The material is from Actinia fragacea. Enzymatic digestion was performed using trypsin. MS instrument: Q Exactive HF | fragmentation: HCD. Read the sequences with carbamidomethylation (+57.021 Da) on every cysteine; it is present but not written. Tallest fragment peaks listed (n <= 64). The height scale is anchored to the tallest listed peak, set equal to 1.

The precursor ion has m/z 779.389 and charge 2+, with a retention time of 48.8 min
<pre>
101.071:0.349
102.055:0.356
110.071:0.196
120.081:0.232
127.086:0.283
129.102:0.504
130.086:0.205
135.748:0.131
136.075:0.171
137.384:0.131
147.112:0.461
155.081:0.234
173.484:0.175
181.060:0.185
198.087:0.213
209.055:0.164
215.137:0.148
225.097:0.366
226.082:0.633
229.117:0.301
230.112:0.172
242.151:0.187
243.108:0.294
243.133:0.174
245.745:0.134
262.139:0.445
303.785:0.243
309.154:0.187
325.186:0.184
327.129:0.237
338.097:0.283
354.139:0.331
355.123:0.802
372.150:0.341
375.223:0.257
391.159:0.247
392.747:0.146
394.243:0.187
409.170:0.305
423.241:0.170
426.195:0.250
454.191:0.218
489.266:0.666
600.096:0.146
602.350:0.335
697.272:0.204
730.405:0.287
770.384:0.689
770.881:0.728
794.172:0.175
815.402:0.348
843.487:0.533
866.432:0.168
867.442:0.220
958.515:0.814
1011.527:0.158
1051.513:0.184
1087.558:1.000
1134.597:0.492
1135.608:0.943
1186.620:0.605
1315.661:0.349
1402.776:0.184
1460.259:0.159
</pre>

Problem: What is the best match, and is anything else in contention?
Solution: QNEVEDLQLNLDK
Conf.: firm

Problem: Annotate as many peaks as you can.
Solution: y9 (1087.558); y8 (958.515); b3-17 (355.123); precursor-17^2+ (770.881); precursor-18^2+ (770.384); y4 (489.266); b2-17 (226.082); y10 (1186.620); y7 (843.487); y1-18 (129.102); y1 (147.112); y2 (262.139); b2-18 (225.097); E immonium (102.055); y11 (1315.661); a1 (101.071); b3 (372.150); y5 (602.350); b3-18 (354.139); int EV (229.117); b2 (243.108); y6 (730.405); y3 (375.223); b4-17 (454.191); y1-17 (130.086); b6-18 (697.272); int LQ (242.151); b9-18 (1051.513)

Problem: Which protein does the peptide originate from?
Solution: Myosin-10-like (LOC116307794, A0A6P8J216, Actinia tenebrosa), residues 1414 to 1426.

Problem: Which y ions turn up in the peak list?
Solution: y1, y2, y3, y4, y5, y6, y7, y8, y9, y10 and y11.

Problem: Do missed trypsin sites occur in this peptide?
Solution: No site was missed.

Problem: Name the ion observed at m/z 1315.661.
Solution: m/z 1315.661, ion y11, the last 11 residues (EVEDLQLNLDK), charge 1+.